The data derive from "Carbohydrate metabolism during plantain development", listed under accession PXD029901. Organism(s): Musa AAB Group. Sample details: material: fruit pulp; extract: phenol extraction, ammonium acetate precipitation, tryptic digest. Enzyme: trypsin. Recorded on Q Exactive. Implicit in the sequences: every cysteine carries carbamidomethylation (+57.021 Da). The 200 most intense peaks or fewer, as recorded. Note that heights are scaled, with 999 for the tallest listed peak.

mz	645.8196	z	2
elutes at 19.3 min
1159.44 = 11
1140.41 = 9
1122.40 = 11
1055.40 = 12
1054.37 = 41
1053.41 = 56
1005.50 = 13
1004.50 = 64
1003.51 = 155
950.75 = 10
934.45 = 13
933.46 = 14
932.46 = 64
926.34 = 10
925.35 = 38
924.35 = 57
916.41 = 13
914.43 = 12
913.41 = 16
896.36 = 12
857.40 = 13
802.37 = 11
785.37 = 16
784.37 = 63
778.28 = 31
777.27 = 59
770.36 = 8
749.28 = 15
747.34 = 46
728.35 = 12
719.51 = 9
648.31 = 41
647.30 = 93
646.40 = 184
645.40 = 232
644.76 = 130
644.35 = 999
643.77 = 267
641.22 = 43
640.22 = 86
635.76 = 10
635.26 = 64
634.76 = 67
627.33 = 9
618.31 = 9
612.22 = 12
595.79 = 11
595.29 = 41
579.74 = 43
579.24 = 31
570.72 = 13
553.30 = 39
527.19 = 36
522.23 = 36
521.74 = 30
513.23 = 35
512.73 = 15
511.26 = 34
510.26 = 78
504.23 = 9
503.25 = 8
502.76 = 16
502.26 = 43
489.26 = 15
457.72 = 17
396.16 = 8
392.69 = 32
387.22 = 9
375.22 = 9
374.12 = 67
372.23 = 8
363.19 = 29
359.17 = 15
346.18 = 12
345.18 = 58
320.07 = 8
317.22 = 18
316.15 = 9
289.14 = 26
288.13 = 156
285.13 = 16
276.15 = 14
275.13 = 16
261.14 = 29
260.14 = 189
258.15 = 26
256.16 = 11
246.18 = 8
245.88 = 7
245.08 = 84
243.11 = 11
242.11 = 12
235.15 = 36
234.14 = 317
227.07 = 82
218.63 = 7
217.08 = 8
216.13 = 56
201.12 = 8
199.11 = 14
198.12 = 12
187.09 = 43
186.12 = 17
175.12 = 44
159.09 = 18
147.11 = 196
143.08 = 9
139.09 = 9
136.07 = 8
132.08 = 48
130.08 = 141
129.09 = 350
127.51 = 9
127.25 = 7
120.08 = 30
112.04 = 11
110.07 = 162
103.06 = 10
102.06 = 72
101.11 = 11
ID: TWAGKEENVEK (confident)
Mods: none
Mass error: -0.4 ppm
Matched intensity: 22%
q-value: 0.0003
Protein match: Fructose-bisphosphate aldolase (GSMUA_341080.1, A0A804K3Z0)
Fragment annotation: 147.11 y1, 260.14 a2, 288.13 b2, 1003.51 y9, 102.06 imm E, 1004.50 y9 13C, 932.46 y8, 784.37 b7-H2O, 747.34 y6, 502.26 y9++, 595.29 y10++, 392.69 b7-H2O++, 261.14 a2 13C, 289.14 b2 13C, 258.15 y2-H2O, 502.76 y9++ 13C, 359.17 b3, 489.26 y4, 276.15 y2, 933.46 y8 13C, 916.41 b8, 1005.50 y9 13C2, 595.79 y10++ 13C, 101.11 imm K, 802.37 b7, 103.06 imm E 13C, 375.22 y3, 618.31 y5, 503.25 y9++ 13C2